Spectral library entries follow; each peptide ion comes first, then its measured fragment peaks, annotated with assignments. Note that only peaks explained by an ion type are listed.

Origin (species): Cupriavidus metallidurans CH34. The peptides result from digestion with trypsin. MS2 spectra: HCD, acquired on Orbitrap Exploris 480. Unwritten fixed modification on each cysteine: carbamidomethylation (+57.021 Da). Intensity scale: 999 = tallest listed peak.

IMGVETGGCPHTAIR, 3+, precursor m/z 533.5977
157.097/258[int. GV] 173.092/372[int. TA] 175.118/443[y1] 189.069/154[int. MG] 217.137/999[a2] 239.114/52[int. HT] 245.131/279[b2] 286.140/92[int. GVE] 288.140/68[int. MGV] 299.174/79[y5^2]
302.155/229[b3] 347.704/184[y6^2] 359.238/103[y3] 387.186/48[int. GVET] 456.229/63[y8^2] 460.288/232[y4] 484.741/157[y9^2] 526.260/109[y10-H2O^2] 535.262/287[y10^2] 590.780/191[y11-H2O^2]
597.346/154[y5] 599.786/100[y11^2] 677.381/62[y6-NH3] 694.399/780[y6] 854.425/99[y7] 911.442/186[y8] 968.474/499[y9] 1069.519/406[y10] 1198.563/203[y11]
How sure: very high

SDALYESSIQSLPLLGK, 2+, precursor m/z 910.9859
157.133/44[int. AL-CO] 175.071/30[a2] 183.149/62[int. LP-CO] 185.129/28[int. AL] 186.123/37[y2-H2O] 201.123/22[int. SI] 203.066/257[b2] 204.134/317[y2] 211.144/130[int. LP] 246.107/30[a3]
249.159/54[int. LY-CO] 256.092/24[b3-H2O] 265.117/34[int. YE-CO] 274.103/913[b3] 277.155/48[int. LY] 293.113/94[int. YE] 300.155/32[int. DAL] 311.173/29[int. SIQ-H2O] 317.218/230[y3] 324.228/91[int. LPL]
329.181/41[int. SIQ] 359.192/120[a4] 369.179/34[b4-H2O] 380.142/37[int. YES] 381.250/28[int. PLLG] 387.187/220[b4] 406.197/22[int. LYE] 416.213/24[int. SSIQ] 430.303/38[y4] 522.255/41[a5]
527.355/999[y5] 532.240/25[b5-H2O] 550.249/55[b5] 640.439/96[y6] 651.295/23[a6] 661.286/25[b6-H2O] 679.294/51[b6] 727.477/137[y7] 835.349/24[b8-H2O] 837.516/37[y8-H2O]
838.505/75[y8-NH3] 855.530/124[y8] 948.427/25[b9-H2O] 968.615/72[y9] 1055.646/95[y10] 1142.677/202[y11] 1253.704/22[y12-H2O] 1271.719/176[y12] 1434.786/139[y13]
How sure: very high

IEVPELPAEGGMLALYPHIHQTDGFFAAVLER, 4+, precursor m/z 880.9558
243.134/999[b2] 251.150/34[int. HI] 258.108/37[int. AEG] 298.140/114[int. PAE] 326.171/59[int. EVP] 340.186/292[int. PEL] 342.201/86[b3] 348.203/42[int. PHI] 417.248/48[y3] 485.265/34[int. PHIH]
516.316/48[y4] 587.351/83[y5] 637.317/36[int. PELPAE] 658.394/94[y6] 681.381/52[b6] 745.874/52[y13^2] 805.458/91[y7] 870.946/53[y15^2] 910.963/37[y16-NH3^2] 919.472/292[y16^2]
947.477/53[y26^3] 1001.003/96[y17^2] 1009.546/164[y9] 1057.548/82[y18^2] 1093.070/132[y19^2] 1124.569/63[y10] 1149.610/72[y20^2] 1225.619/125[y11] 1272.156/73[y23^2] 1336.692/59[b13]
1353.679/106[y12] 1372.196/36[y25^2] 1420.727/144[y26^2] 1490.739/225[y13] 1603.822/51[y14] 1837.941/124[y16]
How sure: very high

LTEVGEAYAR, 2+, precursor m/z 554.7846
136.076/85[Imm-Y] 158.093/48[y1-NH3] 175.119/273[y1] 187.071/87[int. GE] 187.144/386[a2] 197.128/567[b2-H2O] 203.103/142[int. TE-CO] 213.086/89[int. TE-H2O] 215.139/183[b2] 229.128/54[y2-NH3]
231.097/173[int. TE] 235.108/36[int. AY] 246.155/66[y2] 258.109/85[int. GEA] 286.142/34[int. EVG] 326.171/315[b3-H2O] 344.181/78[b3] 392.190/55[y3-NH3] 409.220/104[y3] 480.257/283[y4]
609.299/107[y5] 649.295/45[y6-NH3] 666.320/999[y6] 765.389/638[y7] 876.422/97[y8-H2O] 894.430/629[y8] 995.477/238[y9]
How sure: very high

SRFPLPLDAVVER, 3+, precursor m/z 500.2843
158.093/101[y1-NH3] 171.112/102[int. AV] 175.119/757[y1] 183.150/300[int. PL-CO] 201.124/109[int. LD-CO] 211.144/102[int. PL] 229.119/92[int. LD] 244.140/158[b2] 244.634/80[b4^2] 286.141/115[int. DAV]
287.137/114[y2-NH3] 304.161/68[y2] 326.171/245[int. PLD] 349.702/170[b6^2] 385.216/90[y3-H2O] 386.202/77[y3-NH3] 391.208/468[b3] 397.211/101[int. PLDA] 403.230/352[y3] 502.299/289[y4]
573.342/941[y5] 601.345/999[b5] 688.363/752[y6] 801.443/209[y7] 898.500/246[y8] 926.512/185[b8]
How sure: very high